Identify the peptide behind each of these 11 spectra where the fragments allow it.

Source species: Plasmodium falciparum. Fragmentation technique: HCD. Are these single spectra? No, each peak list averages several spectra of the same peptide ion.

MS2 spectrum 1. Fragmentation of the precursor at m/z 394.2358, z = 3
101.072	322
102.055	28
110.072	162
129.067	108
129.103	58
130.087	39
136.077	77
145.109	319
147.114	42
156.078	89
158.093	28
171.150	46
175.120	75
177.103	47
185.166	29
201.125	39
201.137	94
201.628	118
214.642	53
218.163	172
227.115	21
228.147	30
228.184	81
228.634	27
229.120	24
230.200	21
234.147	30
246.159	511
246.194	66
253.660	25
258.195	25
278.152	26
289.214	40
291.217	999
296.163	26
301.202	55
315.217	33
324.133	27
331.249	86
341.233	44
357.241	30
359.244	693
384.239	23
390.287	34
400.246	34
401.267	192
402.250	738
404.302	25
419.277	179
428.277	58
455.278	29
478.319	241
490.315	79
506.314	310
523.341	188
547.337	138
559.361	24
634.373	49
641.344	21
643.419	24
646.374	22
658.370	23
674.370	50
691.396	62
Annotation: Q immonium at 101.07, int GA at 129.07, tag ion at 145.11, y2-NH3++ at 201.63, a1 at 218.16, b1 at 246.16, y1 at 291.22, a2 at 331.25, b2-H2O at 341.23, b2 at 359.24, y2-H2O at 401.27, y2-NH3 at 402.25, y2 at 419.28, a3 at 478.32, y3 at 490.32, b3 at 506.31, y4 at 547.34, b4 at 634.37, y5-NH3 at 658.37, b5-NH3 at 674.37, b5 at 691.40
First choice: (+144.10)-TLFQGAQK(+144.10) (confident, 99%)
Calculated monoisotopic mass: 1179.6855 Da

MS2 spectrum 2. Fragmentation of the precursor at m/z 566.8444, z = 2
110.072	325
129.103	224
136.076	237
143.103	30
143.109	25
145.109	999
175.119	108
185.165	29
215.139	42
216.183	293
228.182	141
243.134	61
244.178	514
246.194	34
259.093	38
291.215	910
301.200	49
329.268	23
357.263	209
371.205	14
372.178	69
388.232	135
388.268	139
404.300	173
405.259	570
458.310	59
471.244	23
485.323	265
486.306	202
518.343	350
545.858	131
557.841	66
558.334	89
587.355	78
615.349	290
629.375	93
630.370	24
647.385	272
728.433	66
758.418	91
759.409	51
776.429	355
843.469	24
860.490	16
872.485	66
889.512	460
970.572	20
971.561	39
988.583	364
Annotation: tag ion at 145.11, int IE-CO at 215.14, a1 at 216.18, int IE at 243.13, b1 at 244.18, int EE at 259.09, y1 at 291.22, a2 at 329.27, b2 at 357.26, int IEE at 372.18, y2-NH3 at 388.23, y2 at 405.26, a3 at 458.31, b3 at 486.31, y3 at 518.34, prec-H2O++ at 557.84, prec-NH3++ at 558.33, a4 at 587.36, b4 at 615.35, y4-H2O at 629.38, y4-H2O isotope at 630.37, y4 at 647.39, b5 at 728.43, y5-H2O at 758.42, y5-NH3 at 759.41, y5 at 776.43, y6-NH3 at 872.49, y6 at 889.51
First choice: (+144.10)-VIEEINK(+144.10) (confident, 99%)
Calculated monoisotopic mass: 1131.6743 Da

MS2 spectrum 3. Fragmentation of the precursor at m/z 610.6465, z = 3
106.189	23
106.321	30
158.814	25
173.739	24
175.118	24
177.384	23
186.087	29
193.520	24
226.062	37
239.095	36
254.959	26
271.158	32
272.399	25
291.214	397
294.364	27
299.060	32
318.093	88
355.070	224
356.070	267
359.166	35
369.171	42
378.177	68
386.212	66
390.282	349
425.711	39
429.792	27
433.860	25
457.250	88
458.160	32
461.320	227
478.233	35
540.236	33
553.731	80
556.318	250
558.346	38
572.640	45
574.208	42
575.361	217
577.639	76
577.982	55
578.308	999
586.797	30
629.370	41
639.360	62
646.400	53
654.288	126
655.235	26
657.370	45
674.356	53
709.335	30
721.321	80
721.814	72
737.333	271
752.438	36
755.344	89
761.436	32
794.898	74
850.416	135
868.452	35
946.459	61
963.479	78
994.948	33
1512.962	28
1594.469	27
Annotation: int NA at 186.09, y1 at 291.21, y2 at 390.28, b3-H3PO4 at 457.25, y3 at 461.32, b4-H3PO4 at 556.32, y4 at 575.36, prec-H3PO4+++ at 577.98, y5-NH3 at 629.37, y5 at 646.40, b5-H3PO4 at 657.37, b5-H2O at 737.33, b5 at 755.34, b6-H2O at 850.42
First choice: (+144.10)-TQT(+79.97)VTISDNANAVK(+144.10) (leaning, 75%); alternatively (+144.10)-T(+79.97)QTVTISDNANAVK(+144.10) (doubtful, 20%)
The fragments leave the site open.

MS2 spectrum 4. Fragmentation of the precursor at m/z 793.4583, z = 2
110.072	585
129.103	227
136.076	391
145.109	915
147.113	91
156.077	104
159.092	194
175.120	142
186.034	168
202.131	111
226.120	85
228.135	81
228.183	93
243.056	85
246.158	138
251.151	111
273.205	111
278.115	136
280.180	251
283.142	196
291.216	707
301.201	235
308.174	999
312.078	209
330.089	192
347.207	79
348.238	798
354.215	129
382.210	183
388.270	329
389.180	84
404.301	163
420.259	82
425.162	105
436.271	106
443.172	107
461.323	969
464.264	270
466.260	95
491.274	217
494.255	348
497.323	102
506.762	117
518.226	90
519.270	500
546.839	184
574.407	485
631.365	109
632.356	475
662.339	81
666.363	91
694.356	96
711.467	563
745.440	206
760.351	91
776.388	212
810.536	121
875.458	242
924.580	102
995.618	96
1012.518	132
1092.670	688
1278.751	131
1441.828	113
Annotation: H immonium at 110.07, Y immonium at 136.08, tag ion at 145.11, W immonium at 159.09, int HI at 251.15, y1-H2O at 273.21, a1 at 280.18, int PAN at 283.14, y1 at 291.22, b1 at 308.17, y2 at 348.24, int PANV at 382.21, y3 at 461.32, int NVHI at 464.26, a2 at 466.26, b2 at 494.26, b7++ at 506.76, int PANVH at 519.27, y9++ at 546.84, y4 at 574.41, y10-NH3++ at 631.37, int PANVHI at 632.36, b4 at 662.34, y5 at 711.47, b5 at 776.39, y6 at 810.54, b6 at 875.46, y7 at 924.58, y8 at 995.62, b7 at 1012.52, y9 at 1092.67, y10 at 1278.75
First choice: (+144.10)-YWPANVHIIGK(+144.10) (confident, 99%)
Calculated monoisotopic mass: 1584.9020 Da

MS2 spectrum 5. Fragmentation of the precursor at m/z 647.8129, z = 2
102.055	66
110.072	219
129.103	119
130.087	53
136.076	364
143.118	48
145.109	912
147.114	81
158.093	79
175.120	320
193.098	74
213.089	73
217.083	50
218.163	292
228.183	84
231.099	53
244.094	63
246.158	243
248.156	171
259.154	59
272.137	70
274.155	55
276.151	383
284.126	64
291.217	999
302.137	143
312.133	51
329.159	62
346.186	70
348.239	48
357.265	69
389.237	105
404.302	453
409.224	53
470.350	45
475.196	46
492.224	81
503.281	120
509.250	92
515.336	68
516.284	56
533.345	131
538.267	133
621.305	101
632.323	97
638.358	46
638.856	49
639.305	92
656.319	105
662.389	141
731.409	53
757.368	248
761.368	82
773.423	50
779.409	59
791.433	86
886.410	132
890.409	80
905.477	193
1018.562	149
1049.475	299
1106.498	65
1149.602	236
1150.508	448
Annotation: E immonium at 102.06, Y immonium at 136.08, tag ion at 145.11, y1-NH3 at 158.09, y1 at 175.12, a1 at 218.16, b1 at 246.16, y2-NH3 at 272.14, y3-NH3 at 329.16, y3 at 346.19, b2 at 409.22, y4-NH3 at 492.22, y4 at 509.25, b3 at 538.27, b4-H2O at 621.31, y5 at 656.32, y6 at 757.37, y7 at 886.41, y8 at 1049.48
First choice: (+144.10)-TYETFYGNR (confident, 99%)
Calculated monoisotopic mass: 1293.6112 Da

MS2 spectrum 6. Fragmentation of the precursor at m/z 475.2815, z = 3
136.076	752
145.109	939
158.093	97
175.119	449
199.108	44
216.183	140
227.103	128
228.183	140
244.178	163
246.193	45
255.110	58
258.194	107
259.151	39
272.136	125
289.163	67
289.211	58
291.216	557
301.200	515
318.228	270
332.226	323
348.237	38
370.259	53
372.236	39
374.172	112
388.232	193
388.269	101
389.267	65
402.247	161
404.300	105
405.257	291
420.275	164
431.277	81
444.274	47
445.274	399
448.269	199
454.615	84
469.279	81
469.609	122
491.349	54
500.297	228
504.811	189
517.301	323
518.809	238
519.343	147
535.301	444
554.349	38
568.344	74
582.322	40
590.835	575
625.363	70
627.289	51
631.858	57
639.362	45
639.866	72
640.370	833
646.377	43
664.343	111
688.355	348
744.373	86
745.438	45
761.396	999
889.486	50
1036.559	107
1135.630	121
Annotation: tag ion at 145.11, y1-NH3 at 158.09, y1 at 175.12, int PE-CO at 199.11, a1 at 216.18, int PE at 227.10, b1 at 244.18, y2-NH3 at 272.14, y2 at 289.16, b3++ at 332.23, int K(+144.10)P at 370.26, b4-NH3++ at 372.24, int PEF at 374.17, y3 at 388.23, int FK(+144.10) at 420.28, b5++ at 445.27, prec-H2O+++ at 469.28, prec-NH3+++ at 469.61, y7++ at 517.30, b6++ at 518.81, y4 at 535.30, b7++ at 568.34, y8-NH3++ at 582.32, y8++ at 590.84, b8++ at 625.36, int FK(+144.10)PE at 646.38, y5 at 664.34, y6-NH3 at 744.37, y6 at 761.40
First choice: (+144.10)-VFK(+144.10)PEFVNR (confident, 99%)
Calculated monoisotopic mass: 1422.8227 Da

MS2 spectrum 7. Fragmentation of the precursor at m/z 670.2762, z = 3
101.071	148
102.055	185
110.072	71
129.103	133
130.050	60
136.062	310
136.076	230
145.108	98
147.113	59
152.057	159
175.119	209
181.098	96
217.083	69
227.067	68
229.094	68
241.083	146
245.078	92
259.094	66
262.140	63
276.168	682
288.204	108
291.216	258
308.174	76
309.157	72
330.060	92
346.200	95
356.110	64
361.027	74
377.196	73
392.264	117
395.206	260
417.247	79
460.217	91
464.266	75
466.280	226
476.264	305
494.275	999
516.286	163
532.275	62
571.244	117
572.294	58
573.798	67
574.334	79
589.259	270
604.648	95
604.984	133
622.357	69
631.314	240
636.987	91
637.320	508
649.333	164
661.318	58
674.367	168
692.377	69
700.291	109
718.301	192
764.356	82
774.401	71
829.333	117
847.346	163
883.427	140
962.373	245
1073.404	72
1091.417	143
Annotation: Q immonium at 101.07, E immonium at 102.06, Y immonium at 136.08, tag ion at 145.11, y1 at 175.12, int DT at 217.08, int ED-H2O at 227.07, int EE-H2O at 241.08, int ED at 245.08, int EE at 259.09, y2 at 276.17, b1 at 308.17, b2-H2O at 377.20, b2 at 395.21, y4-H3PO4 at 460.22, a3 at 466.28, b3-H2O at 476.26, b3 at 494.28, int PTQED at 571.24, y5-H3PO4 at 589.26, b5-H2O at 674.37, b5 at 692.38, int PTQEDE at 700.29, y6-H3PO4 at 718.30, y7-H3PO4 at 847.35, y8-H3PO4 at 962.37, y9-H3PO4 at 1091.42
First choice: (+144.10)-YSVPTQEDEEES(+79.97)DTR (confident, 99%)
Calculated monoisotopic mass: 2007.8068 Da

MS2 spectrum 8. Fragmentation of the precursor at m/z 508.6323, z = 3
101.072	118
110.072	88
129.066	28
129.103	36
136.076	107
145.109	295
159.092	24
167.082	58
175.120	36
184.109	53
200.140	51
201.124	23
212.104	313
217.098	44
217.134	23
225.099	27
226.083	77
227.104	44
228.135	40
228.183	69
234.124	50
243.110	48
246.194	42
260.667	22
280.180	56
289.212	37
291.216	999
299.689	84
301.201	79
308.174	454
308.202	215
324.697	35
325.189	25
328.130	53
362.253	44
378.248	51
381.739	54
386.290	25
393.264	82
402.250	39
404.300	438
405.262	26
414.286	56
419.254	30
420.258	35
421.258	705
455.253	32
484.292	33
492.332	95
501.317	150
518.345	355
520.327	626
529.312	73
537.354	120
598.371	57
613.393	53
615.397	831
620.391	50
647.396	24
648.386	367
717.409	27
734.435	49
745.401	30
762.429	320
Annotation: Q immonium at 101.07, Y immonium at 136.08, tag ion at 145.11, int PN-CO at 184.11, int VQ-CO at 200.14, int PN at 212.10, int VQ at 228.14, int QN at 243.11, a1 at 280.18, y1 at 291.22, y4-NH3++ at 299.69, b1 at 308.17, y4++ at 308.20, int PNI at 325.19, y5++ at 381.74, y2-H2O at 386.29, a2 at 393.26, y2 at 404.30, b2 at 421.26, a3 at 492.33, y3-NH3 at 501.32, y3 at 518.35, b3 at 520.33, y4-NH3 at 598.37, y4 at 615.40, a4 at 620.39, b4 at 648.39, a5 at 734.44, b5-NH3 at 745.40, b5 at 762.43
First choice: (+144.10)-YIVQNFPNIK(+144.10) (confident, 99%)
Calculated monoisotopic mass: 1522.8751 Da | Source protein: Acidic leucine-rich nuclear phosphoprotein 32-related protein (PF14_0257, Q8ILI6)

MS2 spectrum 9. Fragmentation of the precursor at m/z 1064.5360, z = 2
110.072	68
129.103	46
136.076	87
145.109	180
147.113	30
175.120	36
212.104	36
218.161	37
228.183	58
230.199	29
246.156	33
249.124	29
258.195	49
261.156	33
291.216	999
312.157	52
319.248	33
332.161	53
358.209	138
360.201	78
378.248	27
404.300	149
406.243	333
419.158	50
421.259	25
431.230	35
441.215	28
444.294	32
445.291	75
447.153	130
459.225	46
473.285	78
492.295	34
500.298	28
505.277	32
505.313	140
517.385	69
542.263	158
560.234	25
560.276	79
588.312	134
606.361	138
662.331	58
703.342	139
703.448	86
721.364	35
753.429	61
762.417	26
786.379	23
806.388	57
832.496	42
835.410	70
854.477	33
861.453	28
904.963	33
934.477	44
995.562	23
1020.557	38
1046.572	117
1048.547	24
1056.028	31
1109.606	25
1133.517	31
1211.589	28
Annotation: Y immonium at 136.08, tag ion at 145.11, a1 at 218.16, b1 at 246.16, y1 at 291.22, b2 at 360.20, y2 at 404.30, a3 at 445.29, b3 at 473.29, y3 at 517.39, b4 at 588.31, b5 at 703.34, y5 at 703.45, b6-H2O at 786.38, y6 at 832.50, y7 at 995.56, prec-NH3++ at 1056.03, y8 at 1109.61, b9 at 1133.52
First choice: (+144.10)-TNLDDTTNNYEGEILK(+144.10) (confident, 99%)
Calculated monoisotopic mass: 2127.0575 Da

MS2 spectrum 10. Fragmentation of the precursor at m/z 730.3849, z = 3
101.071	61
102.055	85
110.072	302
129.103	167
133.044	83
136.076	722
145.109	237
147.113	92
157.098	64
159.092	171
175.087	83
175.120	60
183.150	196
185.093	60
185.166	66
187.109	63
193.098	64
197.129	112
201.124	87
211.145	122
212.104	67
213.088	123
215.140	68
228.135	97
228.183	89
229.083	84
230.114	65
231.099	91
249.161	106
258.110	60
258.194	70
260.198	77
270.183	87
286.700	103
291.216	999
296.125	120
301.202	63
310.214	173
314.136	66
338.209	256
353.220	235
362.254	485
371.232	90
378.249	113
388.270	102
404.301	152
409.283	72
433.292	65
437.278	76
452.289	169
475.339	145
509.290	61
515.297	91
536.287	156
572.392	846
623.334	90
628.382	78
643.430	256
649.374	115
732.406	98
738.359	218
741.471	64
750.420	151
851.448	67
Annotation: Y immonium at 136.08, tag ion at 145.11, y1 at 291.22, int TPD-H2O at 296.13, int TPD at 314.14, y2 at 378.25, y3 at 509.29, b3 at 536.29, y4 at 623.33, b4 at 649.37, b5-H2O at 732.41, b5 at 750.42
First choice: (+144.10)-YIDLTPDTLYINNMSK(+144.10) (fairly confident, 90%)
Calculated monoisotopic mass: 2188.1329 Da

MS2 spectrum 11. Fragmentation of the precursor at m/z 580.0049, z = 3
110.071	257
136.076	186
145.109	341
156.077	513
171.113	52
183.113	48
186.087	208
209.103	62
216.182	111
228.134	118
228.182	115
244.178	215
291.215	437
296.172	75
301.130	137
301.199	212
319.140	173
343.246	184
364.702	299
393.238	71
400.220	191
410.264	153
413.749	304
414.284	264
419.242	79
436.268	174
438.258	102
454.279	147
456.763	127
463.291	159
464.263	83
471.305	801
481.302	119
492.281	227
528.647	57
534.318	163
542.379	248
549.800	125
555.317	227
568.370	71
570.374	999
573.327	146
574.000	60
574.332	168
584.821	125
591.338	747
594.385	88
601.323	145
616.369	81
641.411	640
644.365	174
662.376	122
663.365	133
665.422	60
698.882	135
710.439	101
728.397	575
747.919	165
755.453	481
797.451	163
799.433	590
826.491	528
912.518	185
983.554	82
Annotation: H immonium at 110.07, Y immonium at 136.08, tag ion at 145.11, y1 at 156.08, int VA at 171.11, int AN at 186.09, int AH at 209.10, a1 at 216.18, int VAG at 228.13, b1 at 244.18, y3++ at 296.17, y2-H2O at 301.13, y2 at 319.14, b2 at 343.25, y4++ at 364.70, y5++ at 400.22, int HK(+144.10) at 410.26, b3 at 414.28, int K(+144.10)Y at 436.27, y6++ at 456.76, b4 at 471.31, int AHK(+144.10) at 481.30, y7++ at 492.28, a5 at 542.38, b5 at 570.37, y3-H2O at 573.33, prec-H2O+++ at 574.00, y9++ at 584.82, y3 at 591.34, int LAHK(+144.10) at 594.39, b6 at 641.41, int AHK(+144.10)Y at 644.37, b12++ at 710.44, y4 at 728.40, y13++ at 747.92, b7 at 755.45, y5 at 799.43, b8 at 826.49, y6 at 912.52, y7 at 983.55
First choice: (+144.10)-VVAGVANALAHK(+144.10)YH (confident, 99%)
Calculated monoisotopic mass: 1736.9930 Da